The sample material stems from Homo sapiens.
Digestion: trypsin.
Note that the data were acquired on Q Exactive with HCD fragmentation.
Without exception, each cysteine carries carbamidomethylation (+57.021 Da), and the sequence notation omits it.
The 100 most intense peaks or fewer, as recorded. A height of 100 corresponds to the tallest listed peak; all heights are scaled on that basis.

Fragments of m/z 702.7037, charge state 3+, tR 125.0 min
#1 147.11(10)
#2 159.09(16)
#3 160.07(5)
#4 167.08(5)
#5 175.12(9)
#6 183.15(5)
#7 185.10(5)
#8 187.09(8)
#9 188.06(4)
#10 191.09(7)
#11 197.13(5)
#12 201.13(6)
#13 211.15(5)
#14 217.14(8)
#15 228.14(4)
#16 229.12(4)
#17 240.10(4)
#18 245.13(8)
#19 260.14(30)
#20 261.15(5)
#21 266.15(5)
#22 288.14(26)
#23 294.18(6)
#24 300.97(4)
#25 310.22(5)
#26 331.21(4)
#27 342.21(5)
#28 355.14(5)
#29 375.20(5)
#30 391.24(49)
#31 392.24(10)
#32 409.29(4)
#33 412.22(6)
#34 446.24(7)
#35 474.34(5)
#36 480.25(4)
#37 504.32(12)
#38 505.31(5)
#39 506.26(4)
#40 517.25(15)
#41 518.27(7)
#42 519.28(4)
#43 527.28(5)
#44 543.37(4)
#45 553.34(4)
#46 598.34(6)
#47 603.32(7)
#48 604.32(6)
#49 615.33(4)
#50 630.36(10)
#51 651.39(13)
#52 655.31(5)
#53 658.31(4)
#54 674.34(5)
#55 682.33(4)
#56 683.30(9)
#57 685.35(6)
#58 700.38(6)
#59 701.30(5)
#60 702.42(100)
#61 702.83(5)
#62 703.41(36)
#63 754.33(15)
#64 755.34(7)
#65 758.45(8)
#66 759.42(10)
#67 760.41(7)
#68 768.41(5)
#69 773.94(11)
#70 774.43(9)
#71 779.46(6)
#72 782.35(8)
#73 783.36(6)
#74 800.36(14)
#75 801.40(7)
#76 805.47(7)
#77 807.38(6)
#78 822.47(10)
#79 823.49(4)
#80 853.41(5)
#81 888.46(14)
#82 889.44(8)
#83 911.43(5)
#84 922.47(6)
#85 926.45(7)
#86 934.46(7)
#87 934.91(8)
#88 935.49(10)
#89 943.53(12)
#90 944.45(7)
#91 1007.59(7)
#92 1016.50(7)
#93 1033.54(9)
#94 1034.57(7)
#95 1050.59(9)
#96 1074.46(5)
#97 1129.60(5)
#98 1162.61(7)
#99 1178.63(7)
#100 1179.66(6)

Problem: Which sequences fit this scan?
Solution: TWNDPSVQQDIK(carb)FLPFK
Confidence: 85%
Lower-ranked matches: -

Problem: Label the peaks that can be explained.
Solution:
147.11 y1
294.18 y2
391.24 y3
504.32 y4
651.39 y5
822.47 y6
1050.59 y8
1178.63 y9
288.14 b2
800.36 b7
805.47 y6-NH3
782.35 b7-H2O
260.14 a2
412.22 PSVQ internal
655.31 PSVQQD internal
159.09 imm W
392.24 y3 M+1
783.36 b7-H2O M+1

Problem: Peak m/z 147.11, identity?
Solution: m/z 147.11 is labelled y1, which refers to the last residue (K), charge 1+.

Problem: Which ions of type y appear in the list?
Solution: y1, y2, y3, y4, y5, y6, y8 and y9.

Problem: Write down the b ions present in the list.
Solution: b2 and b7.

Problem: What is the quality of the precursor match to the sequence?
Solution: The calculated value is m/z 702.6933, and the resulting error is +14.7 ppm.